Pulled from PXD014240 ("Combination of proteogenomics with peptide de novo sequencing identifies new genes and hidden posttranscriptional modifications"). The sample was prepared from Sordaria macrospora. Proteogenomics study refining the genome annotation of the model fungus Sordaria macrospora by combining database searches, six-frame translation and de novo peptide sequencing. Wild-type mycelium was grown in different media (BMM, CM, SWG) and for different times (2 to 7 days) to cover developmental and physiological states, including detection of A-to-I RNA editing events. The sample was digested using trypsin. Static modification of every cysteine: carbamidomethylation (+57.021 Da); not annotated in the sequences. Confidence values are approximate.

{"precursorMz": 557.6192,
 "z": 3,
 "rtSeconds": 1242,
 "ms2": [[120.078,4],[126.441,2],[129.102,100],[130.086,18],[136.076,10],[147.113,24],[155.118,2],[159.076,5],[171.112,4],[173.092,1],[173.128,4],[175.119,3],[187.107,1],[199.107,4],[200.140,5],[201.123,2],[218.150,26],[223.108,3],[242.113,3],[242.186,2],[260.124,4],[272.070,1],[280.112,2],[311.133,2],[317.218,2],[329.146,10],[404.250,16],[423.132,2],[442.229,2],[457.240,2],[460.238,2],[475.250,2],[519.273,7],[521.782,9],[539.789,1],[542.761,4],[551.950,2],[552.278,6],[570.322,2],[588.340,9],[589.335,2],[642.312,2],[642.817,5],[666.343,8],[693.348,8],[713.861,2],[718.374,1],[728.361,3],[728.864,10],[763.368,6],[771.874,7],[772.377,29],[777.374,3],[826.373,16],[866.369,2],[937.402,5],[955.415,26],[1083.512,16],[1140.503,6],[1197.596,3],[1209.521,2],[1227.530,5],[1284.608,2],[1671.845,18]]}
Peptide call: KSATSIKECFDSVAK (very high)
Modified residues: only the fixed ones | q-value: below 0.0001 | Taxon: Sordaria macrospora | Observed mass: 1669.836 Da
Annotation: 147.113 is y_1 | 218.150 is y_2 | 317.218 is y_3 | 404.250 is y_4 | 519.273 is y_5 | 666.343 is y_6 | 826.373 is y_7 | 955.415 is y_8 | 1083.512 is y_9 | 642.312 is y_11++ | 728.361 is y_13++ | 771.874 is y_14++ | 475.250 is b_5 | 588.340 is b_6 | 129.102 is y_1-H2O | 130.086 is y_1-NH3 | 200.140 is y_2-H2O | 201.123 is y_2-NH3 | 937.402 is y_8-H2O | 763.368 is y_14-NH3++ | 199.107 is b_2-NH3 | 457.240 is b_5-H2O | 570.322 is b_6-H2O | 159.076 is internal SA | 171.112 is internal VA | 173.092 is internal AT | 187.107 is internal SV | 242.113 is internal SAT-H2O | 242.186 is internal IK | 260.124 is internal SAT | 423.132 is internal CFD